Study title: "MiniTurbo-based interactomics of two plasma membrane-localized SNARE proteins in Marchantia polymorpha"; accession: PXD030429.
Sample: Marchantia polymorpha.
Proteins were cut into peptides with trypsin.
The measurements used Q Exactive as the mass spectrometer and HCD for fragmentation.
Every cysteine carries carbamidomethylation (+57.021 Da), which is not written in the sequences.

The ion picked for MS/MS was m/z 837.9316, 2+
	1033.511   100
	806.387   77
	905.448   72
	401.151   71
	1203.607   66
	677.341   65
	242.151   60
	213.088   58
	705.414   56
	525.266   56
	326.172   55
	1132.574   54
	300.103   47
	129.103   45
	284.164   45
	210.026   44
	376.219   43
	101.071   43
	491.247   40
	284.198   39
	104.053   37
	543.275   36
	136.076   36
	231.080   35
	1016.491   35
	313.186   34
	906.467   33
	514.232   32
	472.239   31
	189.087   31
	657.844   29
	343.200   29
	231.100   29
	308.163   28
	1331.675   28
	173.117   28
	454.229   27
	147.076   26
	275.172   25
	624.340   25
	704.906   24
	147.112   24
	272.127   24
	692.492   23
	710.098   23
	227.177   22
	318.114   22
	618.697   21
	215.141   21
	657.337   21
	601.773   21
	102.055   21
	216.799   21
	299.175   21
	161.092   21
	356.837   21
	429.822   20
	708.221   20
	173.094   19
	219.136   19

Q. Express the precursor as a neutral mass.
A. The m/z less the proton mass (1.00728), all multiplied by 2, is 1673.849 Da.

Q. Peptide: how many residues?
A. 16 residues in total.

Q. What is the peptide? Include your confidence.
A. ETIQAVQVESVDTGAK
Est. probability: 0.99

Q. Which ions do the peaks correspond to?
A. 147.112 = y1, 275.172 = y3, 376.219 = y4, 491.247 = y5, 677.341 = y7, 806.387 = y8, 905.448 = y9, 1033.511 = y10, 1132.574 = y11, 1203.607 = y12, 1331.675 = y13, 231.100 = b2, 472.239 = b4, 543.275 = b5, 129.103 = y1-H2O, 1016.491 = y10-NH3, 657.337 = y13-H2O^2+, 657.844 = y13-NH3^2+, 213.088 = b2-H2O, 326.172 = b3-H2O, 454.229 = b4-H2O, 525.266 = b5-H2O, 624.340 = b6-H2O, 102.055 = a1, 242.151 = internal-IQ, 313.186 = internal-IQA, 101.071 = immonium Q

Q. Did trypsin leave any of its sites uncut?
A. No.

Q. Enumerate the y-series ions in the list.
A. y1, y3, y4, y5, y7, y8, y9, y10, y11, y12 and y13.

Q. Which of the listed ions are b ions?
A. b2, b4 and b5.